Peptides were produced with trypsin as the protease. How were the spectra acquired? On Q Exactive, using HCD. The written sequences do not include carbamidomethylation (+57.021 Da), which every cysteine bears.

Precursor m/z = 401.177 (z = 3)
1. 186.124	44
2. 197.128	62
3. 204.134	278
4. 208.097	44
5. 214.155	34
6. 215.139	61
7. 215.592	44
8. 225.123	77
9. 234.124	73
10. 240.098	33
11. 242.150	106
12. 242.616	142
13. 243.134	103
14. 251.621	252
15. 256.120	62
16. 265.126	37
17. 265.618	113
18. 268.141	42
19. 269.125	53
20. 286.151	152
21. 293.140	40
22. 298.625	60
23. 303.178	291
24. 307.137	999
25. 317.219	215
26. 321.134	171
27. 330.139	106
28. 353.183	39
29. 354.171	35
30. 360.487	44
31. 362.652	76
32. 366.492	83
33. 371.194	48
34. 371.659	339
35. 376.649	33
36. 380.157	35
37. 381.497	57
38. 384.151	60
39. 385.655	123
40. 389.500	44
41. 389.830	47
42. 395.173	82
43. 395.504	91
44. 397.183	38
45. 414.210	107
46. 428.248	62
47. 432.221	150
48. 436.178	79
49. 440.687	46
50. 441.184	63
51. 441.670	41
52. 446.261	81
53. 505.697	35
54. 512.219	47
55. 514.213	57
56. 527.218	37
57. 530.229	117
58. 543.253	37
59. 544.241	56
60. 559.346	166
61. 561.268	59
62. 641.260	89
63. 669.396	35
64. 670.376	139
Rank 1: NFLVEEEQR and a calcium ion in place of two protons (+37.947 Da), position not fixed by the fragments - good
Protein's organism: Homo sapiens; Observed mass: 1200.509 Da
Fragment ions: 234.124 a2, 286.151 y2-17, 303.178 y2, 395.173 parent-18^3, 395.504 parent-17^3, 414.210 y3-18, 432.221 y3, 543.253 y4-18, 544.241 y8^2, 561.268 y4, 641.260 b5